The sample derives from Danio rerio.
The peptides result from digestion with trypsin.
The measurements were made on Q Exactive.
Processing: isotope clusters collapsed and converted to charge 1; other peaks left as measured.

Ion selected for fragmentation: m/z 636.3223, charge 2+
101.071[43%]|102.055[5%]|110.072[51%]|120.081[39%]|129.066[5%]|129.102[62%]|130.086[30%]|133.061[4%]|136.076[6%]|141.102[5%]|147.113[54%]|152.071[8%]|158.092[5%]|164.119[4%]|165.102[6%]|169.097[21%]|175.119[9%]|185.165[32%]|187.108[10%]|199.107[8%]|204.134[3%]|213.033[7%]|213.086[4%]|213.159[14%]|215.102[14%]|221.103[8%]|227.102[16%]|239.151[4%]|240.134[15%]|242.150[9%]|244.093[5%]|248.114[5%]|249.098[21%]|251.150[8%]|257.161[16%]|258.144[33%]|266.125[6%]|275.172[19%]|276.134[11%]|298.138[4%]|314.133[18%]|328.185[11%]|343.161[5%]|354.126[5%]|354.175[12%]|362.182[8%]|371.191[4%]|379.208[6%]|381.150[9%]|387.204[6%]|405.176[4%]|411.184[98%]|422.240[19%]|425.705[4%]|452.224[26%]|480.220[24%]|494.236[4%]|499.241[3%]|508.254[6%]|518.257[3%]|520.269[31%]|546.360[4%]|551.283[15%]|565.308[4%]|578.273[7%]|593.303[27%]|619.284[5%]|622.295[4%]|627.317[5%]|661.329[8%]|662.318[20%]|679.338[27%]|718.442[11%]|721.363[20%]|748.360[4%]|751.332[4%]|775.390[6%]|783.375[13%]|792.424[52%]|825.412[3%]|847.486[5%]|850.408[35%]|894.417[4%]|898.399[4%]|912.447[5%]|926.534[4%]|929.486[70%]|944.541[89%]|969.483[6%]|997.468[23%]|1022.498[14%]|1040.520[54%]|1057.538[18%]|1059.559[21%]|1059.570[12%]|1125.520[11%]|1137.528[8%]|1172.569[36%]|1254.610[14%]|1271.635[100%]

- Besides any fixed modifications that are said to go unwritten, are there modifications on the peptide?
  No, there is none to report.

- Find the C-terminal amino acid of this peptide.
  Lysine, i.e. K.

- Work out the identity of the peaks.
  y1 +K (147.113), y2 +Q (275.172), y3 +F (422.240), y4 +E (551.283), y5 +Q (679.338), y6 +L (792.424), y7 +H (929.486), y8 +Q (1057.538), y9 +D (1172.569), b2 +VD (215.102), b3 +Q (343.161), b4 +H (480.220), b5 +L (593.303), b6 +Q (721.363), b7 +E (850.408), b7^2 (425.705), b8 +F (997.468), b8^2 (499.241), b9 +Q (1125.520), y1-H2O (129.102), y1-NH3 (130.086), y2-H2O (257.161), y2-NH3 (258.144), y5-H2O (661.329), y5-NH3 (662.318), y6-NH3 (775.390), y7-NH3 (912.447), y8-NH3 (1040.520), y8-H2O^2 (520.269), y9-NH3^2 (578.273), a2 (187.108), a4 (452.224), a5 (565.308), a8 (969.483), parent-H2O^2 (627.317), parent (1271.635), int(LQ) (242.150), int(DQ) (244.093), int(HL) (251.150), int(QH) (266.125), int(FQ) (276.134), int(LQE) (371.191), int(QHL) (379.208), int(DQH) (381.150), int(QEF) (405.176), int(DQHL) (494.236), int(HLQE) (508.254), int(LQEF) (518.257), Q immonium (101.071), E immonium (102.055), H immonium (110.072), F immonium (120.081)

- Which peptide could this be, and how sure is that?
  1. VDQHLQEFQK	99%

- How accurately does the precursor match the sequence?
  The calculated value is m/z 636.3226, and the resulting error is -0.4 ppm.

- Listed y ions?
  y1, y2, y3, y4, y5, y6, y7, y8 and y9.